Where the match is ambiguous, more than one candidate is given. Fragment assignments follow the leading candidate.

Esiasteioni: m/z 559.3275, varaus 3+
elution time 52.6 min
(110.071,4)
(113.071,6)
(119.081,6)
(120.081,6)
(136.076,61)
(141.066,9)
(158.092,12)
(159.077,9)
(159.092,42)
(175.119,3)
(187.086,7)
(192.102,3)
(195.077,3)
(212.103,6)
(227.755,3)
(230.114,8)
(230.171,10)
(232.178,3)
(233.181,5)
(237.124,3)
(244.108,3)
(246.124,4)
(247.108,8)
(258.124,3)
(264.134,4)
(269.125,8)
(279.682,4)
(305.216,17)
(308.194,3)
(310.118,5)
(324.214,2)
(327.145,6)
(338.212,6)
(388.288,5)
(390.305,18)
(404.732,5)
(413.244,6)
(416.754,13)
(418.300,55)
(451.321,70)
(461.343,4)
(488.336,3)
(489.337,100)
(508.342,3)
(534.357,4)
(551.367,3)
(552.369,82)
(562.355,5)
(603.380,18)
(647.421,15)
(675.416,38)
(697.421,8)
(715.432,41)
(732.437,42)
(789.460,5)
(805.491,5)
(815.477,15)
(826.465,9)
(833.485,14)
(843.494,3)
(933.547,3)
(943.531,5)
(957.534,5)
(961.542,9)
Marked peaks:
mz,ion
136.076,immonium Y
141.066,internal-GT-H2O
159.077,internal-GT
159.092,immonium W
212.103,internal-TQ-H2O
230.114,internal-TQ
244.108,internal-WG
258.124,internal-AW
305.216,whole tag
390.305,a1
413.244,y4-H2O 2+
418.300,b1
451.321,y1
461.343,a2
489.337,b2
534.357,y2-H2O
552.369,y2
647.421,a3
675.416,b3
697.421,y3-H2O
715.432,y3
732.437,b4
805.491,a5
815.477,b5-H2O
826.465,y4-NH3
833.485,b5
843.494,y4
933.547,a6
943.531,b6-H2O
961.542,b6
Leading candidate: [TMTpro]-IAWGTQYTK[TMTpro] (0.99)
Share of listed intensity explained: 79%
Bond coverage: 8 of 8
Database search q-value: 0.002
From protein: Centromere protein N (CENPN, Q96H22)
Species: Homo sapiens
Observed mass: 1674.961 Da
Stretches of unproven order: none

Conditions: Organism: Homo sapiens. The proteins had been digested by trypsin. The technique used to fragment the peptides was HCD.